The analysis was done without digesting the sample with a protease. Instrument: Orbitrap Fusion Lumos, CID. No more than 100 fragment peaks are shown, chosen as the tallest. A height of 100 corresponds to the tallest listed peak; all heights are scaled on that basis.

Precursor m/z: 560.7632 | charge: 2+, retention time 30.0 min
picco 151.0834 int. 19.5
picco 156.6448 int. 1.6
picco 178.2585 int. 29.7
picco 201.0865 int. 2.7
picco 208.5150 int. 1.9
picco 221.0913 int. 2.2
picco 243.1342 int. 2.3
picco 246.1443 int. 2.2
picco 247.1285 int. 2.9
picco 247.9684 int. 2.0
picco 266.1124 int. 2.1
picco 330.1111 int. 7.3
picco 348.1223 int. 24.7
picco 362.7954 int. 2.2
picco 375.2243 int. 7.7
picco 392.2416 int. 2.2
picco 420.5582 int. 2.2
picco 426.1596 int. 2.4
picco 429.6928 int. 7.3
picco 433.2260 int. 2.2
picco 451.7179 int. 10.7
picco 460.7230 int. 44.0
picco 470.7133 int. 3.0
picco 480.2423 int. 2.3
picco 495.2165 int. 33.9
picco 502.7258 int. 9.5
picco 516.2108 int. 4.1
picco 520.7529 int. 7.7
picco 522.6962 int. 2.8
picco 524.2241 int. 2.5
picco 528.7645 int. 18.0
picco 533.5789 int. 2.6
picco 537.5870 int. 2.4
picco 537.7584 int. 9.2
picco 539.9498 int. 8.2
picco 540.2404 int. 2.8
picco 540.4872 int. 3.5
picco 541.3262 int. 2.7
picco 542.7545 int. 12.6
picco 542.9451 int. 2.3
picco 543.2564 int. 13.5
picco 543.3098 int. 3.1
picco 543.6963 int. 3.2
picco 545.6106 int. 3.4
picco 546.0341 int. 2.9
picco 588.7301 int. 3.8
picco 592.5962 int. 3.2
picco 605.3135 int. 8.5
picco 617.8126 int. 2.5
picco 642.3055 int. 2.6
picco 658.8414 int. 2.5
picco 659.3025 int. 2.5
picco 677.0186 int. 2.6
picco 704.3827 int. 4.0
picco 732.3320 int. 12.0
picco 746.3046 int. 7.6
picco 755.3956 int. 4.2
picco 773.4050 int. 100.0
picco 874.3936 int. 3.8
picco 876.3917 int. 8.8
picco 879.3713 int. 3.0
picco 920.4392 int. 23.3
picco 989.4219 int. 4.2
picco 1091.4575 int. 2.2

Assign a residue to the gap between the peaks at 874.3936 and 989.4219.
Peak-to-peak difference 115.0283; matches aspartate (D), residue mass 115.0269.

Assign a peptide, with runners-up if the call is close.
AEM[Oxidation]PATEKDL (prob. 99%)

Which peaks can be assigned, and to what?
247.1285 y2 | 375.2243 y3 | 605.3135 y5 | 773.4050 y7 | 920.4392 y8 | 460.7230 y8(2+) | 201.0865 b2 | 348.1223 b3 | 516.2108 b5 | 746.3046 b7 | 874.3936 b8 | 989.4219 b9 | 495.2165 b9(2+) | 755.3956 y7-18 | 451.7179 y8-18(2+) | 330.1111 b3-18 | 528.7645 prec-64(2+) | 642.3055 internal PATEKD

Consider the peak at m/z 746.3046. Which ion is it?
The ion observed at m/z 746.3046 is b7. It represents the first 7 residues (AEMPATE), charge 1+.

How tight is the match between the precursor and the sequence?
Expected m/z 560.7632; deviation +0.1 ppm.